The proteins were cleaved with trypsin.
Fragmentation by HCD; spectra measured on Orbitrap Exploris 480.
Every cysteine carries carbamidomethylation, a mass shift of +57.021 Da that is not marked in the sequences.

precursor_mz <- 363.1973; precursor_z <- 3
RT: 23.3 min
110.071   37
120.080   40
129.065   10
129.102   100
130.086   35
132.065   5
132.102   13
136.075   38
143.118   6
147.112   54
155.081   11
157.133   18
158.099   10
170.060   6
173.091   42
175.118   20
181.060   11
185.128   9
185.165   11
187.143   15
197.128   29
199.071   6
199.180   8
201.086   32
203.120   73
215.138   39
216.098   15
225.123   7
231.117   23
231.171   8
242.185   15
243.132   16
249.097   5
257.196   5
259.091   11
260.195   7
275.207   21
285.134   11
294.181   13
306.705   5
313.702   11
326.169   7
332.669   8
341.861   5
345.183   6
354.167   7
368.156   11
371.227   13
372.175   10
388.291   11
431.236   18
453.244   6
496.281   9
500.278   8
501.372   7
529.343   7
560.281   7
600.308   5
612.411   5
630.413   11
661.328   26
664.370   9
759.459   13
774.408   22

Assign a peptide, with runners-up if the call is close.
- IAELTEHFK (99%)

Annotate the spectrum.
110.071 immonium H; 120.080 immonium F; 129.102 y(1)-H2O; 130.086 y(1)-NH3; 147.112 y(1); 157.133 a(2); 185.128 b(2); 294.181 y(2); 368.156 internal-TEH; 431.236 y(3); 560.281 y(4); 661.328 y(5); 774.408 y(6)

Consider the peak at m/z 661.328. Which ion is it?
Peak at m/z 661.328, assigned y(5): the last 5 residues (TEHFK), charge 1+.

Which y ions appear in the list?
y1, y2, y3, y4, y5 and y6.